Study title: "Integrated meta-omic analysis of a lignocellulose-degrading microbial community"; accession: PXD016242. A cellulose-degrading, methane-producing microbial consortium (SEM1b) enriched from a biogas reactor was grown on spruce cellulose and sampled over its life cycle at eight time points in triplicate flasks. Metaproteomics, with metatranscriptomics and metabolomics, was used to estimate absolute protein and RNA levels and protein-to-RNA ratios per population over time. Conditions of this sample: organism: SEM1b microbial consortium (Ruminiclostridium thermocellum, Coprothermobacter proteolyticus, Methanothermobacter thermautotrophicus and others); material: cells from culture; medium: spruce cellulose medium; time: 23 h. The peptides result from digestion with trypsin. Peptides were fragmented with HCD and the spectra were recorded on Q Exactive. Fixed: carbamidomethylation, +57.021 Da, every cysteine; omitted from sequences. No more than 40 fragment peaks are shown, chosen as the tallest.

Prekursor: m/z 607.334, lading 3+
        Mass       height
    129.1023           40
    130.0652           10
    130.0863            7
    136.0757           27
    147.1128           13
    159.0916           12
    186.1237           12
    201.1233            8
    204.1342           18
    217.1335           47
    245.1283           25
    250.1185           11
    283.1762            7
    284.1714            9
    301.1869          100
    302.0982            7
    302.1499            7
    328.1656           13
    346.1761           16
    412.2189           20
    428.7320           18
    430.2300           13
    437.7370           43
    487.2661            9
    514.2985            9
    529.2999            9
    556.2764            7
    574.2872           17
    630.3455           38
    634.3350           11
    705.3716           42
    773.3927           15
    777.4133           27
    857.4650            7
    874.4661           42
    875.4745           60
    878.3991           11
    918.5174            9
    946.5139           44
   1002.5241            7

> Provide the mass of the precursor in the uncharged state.
By the relation M = (m/z − 1.00728) × 3, M is 1818.980 Da.

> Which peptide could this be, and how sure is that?
KGPGFFALGAPFTVEPGK
Confidence in the match: 99%

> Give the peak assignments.
y1 +K at 147.1128, y2 +G at 204.1342, y3 +P at 301.1869, y4 +E at 430.2300, y5 +V at 529.2999, y6 +T at 630.3455, y7 +F at 777.4133, y8 +P at 874.4661, y8^2 at 437.7370, y10 +GA at 1002.5241, b2 +KG at 186.1237, b3 +P at 283.1762, b5 +GF at 487.2661, b6 +F at 634.3350, b7 +A at 705.3716, b9 +LG at 875.4745, b10 +A at 946.5139, y1-H2O at 129.1023, y1-NH3 at 130.0863, y4-H2O at 412.2189, y8-H2O^2 at 428.7320, b9-H2O at 857.4650, a10 at 918.5174, internal-TV at 201.1233, internal-PF-CO at 217.1335, internal-PF at 245.1283, internal-PGF at 302.1499, internal-PFT-H2O at 328.1656, internal-PFT at 346.1761, internal-PFTVE at 574.2872

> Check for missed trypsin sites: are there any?
1 missed: after K1.

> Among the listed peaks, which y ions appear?
y1, y2, y3, y4, y5, y6, y7, y8 and y10.

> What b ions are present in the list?
b2, b3, b5, b6, b7, b9 and b10.